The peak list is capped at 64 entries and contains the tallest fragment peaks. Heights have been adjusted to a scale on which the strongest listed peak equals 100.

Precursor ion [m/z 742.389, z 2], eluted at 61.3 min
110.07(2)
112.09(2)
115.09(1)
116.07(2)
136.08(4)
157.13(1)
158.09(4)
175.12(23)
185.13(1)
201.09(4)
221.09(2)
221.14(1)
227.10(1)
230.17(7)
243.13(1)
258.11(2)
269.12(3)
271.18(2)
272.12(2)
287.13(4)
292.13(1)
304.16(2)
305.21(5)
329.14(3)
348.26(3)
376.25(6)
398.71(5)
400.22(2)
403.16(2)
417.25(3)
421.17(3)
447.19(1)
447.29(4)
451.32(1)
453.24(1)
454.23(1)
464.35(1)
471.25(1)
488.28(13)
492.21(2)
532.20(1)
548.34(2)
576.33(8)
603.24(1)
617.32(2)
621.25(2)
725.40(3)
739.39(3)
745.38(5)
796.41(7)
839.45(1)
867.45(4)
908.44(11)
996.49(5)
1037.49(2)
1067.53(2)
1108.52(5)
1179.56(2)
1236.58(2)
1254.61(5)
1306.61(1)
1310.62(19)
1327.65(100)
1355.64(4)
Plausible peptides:
1) (tmtpro)-AAEYGAEALER: 0.99
Molecular formula: C58[13C]7H103N15[15N]2O22
Monoisotopic mass: 1482.7639 Da
Bond coverage: 10 of 10
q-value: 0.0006
Specificity: one end was not made by the enzyme
Order not shown by the fragments: none
Peak assignments:
110.07(2) n/a
112.09(2) imm(R-17)
115.09(1) n/a
116.07(2) n/a
136.08(4) imm(Y)
157.13(1) n/a
158.09(4) y1-17
175.12(23) y1
185.13(1) n/a
201.09(4) n/a
221.09(2) n/a
221.14(1) n/a
227.10(1) n/a
230.17(7) n/a
243.13(1) n/a
258.11(2) internal-GAE
269.12(3) n/a
271.18(2) n/a
272.12(2) internal-AEA
287.13(4) y2-17
292.13(1) internal-YGA
304.16(2) y2
305.21(5) whole tag
329.14(3) internal-GAEA
348.26(3) a1
376.25(6) b1
398.71(5) n/a
400.22(2) y3-17
403.16(2) n/a
417.25(3) y3
421.17(3) internal-AEYG
447.19(1) n/a
447.29(4) b2
451.32(1) n/a
453.24(1) n/a
454.23(1) n/a
464.35(1) n/a
471.25(1) y4-17
488.28(13) y4
492.21(2) n/a
532.20(1) n/a
548.34(2) a3
576.33(8) b3
603.24(1) n/a
617.32(2) y5
621.25(2) n/a
725.40(3) n/a
739.39(3) b4
745.38(5) y7
796.41(7) b5
839.45(1) a6
867.45(4) b6
908.44(11) y8
996.49(5) b7
1037.49(2) y9
1067.53(2) b8
1108.52(5) y10
1179.56(2) n/a
1236.58(2) n/a
1254.61(5) n/a
1306.61(1) n/a
1310.62(19) n/a
1327.65(100) n/a
1355.64(4) n/a

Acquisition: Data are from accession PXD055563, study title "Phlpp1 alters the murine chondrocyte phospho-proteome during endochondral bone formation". Sample: Mus musculus. The study asks whether the phosphatases Phlpp1 and Phlpp2 regulate endochondral ossification and how their loss changes chondrocyte signaling. Chondrocytes from wild type, Phlpp1-/-, Phlpp2-/- and Phlpp1/2 double knockout mice were profiled by TMTpro-multiplexed total and phospho-proteomics, alongside transcriptomics. Conditions of this sample: material: chondrocytes; extract: total protein (unenriched); fraction: 11. The peptides come from proteins digested with trypsin. Measured on Orbitrap Fusion Lumos.